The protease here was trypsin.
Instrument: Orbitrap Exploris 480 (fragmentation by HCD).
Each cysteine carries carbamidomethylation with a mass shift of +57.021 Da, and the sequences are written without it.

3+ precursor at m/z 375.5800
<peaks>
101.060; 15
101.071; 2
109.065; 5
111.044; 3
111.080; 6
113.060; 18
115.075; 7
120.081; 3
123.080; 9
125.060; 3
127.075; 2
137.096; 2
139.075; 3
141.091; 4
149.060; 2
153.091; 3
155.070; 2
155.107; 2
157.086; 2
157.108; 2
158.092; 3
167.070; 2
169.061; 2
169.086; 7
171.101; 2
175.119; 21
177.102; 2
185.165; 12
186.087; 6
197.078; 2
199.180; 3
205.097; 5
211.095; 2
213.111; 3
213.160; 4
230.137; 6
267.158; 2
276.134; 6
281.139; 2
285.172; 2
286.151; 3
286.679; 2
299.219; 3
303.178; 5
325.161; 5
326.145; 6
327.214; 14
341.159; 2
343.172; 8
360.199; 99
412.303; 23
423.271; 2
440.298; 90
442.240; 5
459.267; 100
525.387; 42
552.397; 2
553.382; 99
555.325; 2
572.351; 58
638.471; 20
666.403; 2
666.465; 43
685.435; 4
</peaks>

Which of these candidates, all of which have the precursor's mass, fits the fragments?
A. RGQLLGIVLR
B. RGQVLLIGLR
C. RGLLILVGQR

RGLLILVGQR, labeled C. Tally of matched b and y ions: 1 for A, 1 for B and 12 for C.

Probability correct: 99%
Matched peaks: imm(Q) 101.071; b3-H2O++ 155.107; y1-H2O 157.108; y1-NH3 158.092; y1 175.119; LV-CO internal 185.165; GQ internal 186.087; LV internal 213.160; y4++ 230.137; y2-NH3 286.151; y5++ 286.679; a3 299.219; y2 303.178; b3 327.214; y3-NH3 343.172; y3 360.199; a4 412.303; b4-NH3 423.271; b4 440.298; y4-NH3 442.240; y4 459.267; a5 525.387; b5 553.382; y5-NH3 555.325; y5 572.351; a6 638.471; b6 666.465; y6 685.435